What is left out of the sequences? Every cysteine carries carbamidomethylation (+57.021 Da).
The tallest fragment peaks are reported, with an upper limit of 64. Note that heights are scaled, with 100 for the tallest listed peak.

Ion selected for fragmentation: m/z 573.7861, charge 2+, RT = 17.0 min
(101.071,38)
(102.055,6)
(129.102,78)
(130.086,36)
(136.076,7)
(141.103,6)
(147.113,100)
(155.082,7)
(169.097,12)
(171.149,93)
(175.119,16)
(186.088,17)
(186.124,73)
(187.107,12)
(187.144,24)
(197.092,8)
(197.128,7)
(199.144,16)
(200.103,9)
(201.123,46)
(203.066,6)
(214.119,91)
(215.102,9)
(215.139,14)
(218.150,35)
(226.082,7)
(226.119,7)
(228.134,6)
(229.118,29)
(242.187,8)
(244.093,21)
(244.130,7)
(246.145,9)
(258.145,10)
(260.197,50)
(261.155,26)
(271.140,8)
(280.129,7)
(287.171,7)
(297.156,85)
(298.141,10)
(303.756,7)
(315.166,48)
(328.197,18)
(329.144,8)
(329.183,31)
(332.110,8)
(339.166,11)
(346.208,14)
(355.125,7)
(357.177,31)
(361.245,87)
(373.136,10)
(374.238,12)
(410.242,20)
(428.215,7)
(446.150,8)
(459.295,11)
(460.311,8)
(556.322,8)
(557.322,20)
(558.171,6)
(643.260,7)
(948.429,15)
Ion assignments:
ion	m/z
E immonium	102.055
y1-H2O+	129.102
y1-NH3+	130.086
y1+	147.113
a2+	171.149
b2+	199.144
y2-NH3+	244.130
y2+	261.155
SDE internal	332.110
NEI-H2O internal	339.166
ENE-H2O internal	355.125
NEI internal	357.177
ENE internal	373.136
y3+	374.238
SDEN internal	446.150
y8+	948.429
Peptide call: VVSDENEINK [90%]
Chemical formula: C47H79N13O20
Calculated mass: 1145.5564 Da
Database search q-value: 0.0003
Protein: Stretchin-Mlck, isoform U (Strn-Mlck, A0A0B4KG35)
Order not fixed by the main ion series: S3-E7

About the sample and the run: The sample was obtained from Drosophila melanogaster. Conditions of this sample: extract: affinity pull-down. The protein sample was treated with trypsin for digestion. Mass spectrometer Q Exactive, fragmentation HCD.